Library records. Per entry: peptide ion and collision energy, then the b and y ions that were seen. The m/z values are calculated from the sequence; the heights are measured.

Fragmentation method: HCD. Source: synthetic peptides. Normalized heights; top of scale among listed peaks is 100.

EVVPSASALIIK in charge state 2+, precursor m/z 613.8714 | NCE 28
147.113:2 y1
229.118:46 b2
260.197:2 y2
328.187:8 b3
373.281:1 y3
450.282:77 y9^2+
486.365:1 y4
499.816:13 y10^2+
557.402:1 y5
644.434:4 y6
715.471:6 y7
802.503:13 y8
899.556:100 y9
998.624:8 y10

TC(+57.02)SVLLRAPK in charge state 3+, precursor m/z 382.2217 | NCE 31
147.113:7 y1
244.166:15 y2
262.086:10 b2
292.698:5 y5^2+
315.203:4 y3
349.240:29 y6^2+
398.774:12 y7^2+
442.290:20 y8^2+
471.304:16 y4
522.305:16 y9^2+
584.388:61 y5
697.472:100 y6
796.540:21 y7
883.572:11 y8

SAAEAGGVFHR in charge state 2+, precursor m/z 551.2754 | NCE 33
159.076:70 b2
175.119:37 y1
230.114:49 b3
312.178:9 y2
336.682:7 y6^2+
359.156:20 b4
372.201:18 y7^2+
430.193:4 b5
436.722:6 y8^2+
459.246:22 y3
487.215:5 b6
615.336:23 y5
672.358:98 y6
743.395:100 y7
872.437:47 y8
943.474:33 y9

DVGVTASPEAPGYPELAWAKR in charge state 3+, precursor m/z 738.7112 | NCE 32
175.119:12 y1
215.103:46 b2
272.124:91 b3
303.214:5 y2
371.193:15 b4
374.251:7 y3
472.240:8 b5
485.777:18 y8^2+
543.277:7 b6
560.330:9 y4
567.309:6 y9^2+
595.819:3 y10^2+
630.309:5 b7
631.367:10 y5
644.346:55 y11^2+
679.864:31 y12^2+
792.912:50 y14^2+
836.428:19 y15^2+
871.947:3 y16^2+
873.494:5 y7
922.471:11 y17^2+
970.547:83 y8
1000.515:3 y19^2+
1133.610:5 y9
1190.632:9 y10
1287.684:100 y11
1358.722:11 y12
1487.764:4 y13
1584.817:8 y14

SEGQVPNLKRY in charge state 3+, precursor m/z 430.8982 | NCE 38
182.081:6 y1
217.082:18 b2
274.103:1 b3
338.182:6 y2
347.206:5 y5^2+
395.732:36 y6^2+
402.162:1 b4
445.266:2 y7^2+
466.277:10 y3
579.361:14 y4
693.404:21 y5
790.457:100 y6
889.525:12 y7

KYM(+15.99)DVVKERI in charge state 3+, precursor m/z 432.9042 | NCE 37
132.102:1 y1
220.104:2 b3^2+
273.174:4 y4^2+
277.618:1 b4^2+
288.203:18 y2
292.166:3 b2
322.708:4 y5^2+
372.242:4 y6^2+
417.246:42 y3
429.756:5 y7^2+
439.201:7 b3
503.273:3 y8^2+
545.341:100 y4
554.228:20 b4
584.805:2 y9^2+
644.409:52 y5
653.296:5 b5
743.477:15 y6
858.504:26 y7
1005.540:1 y8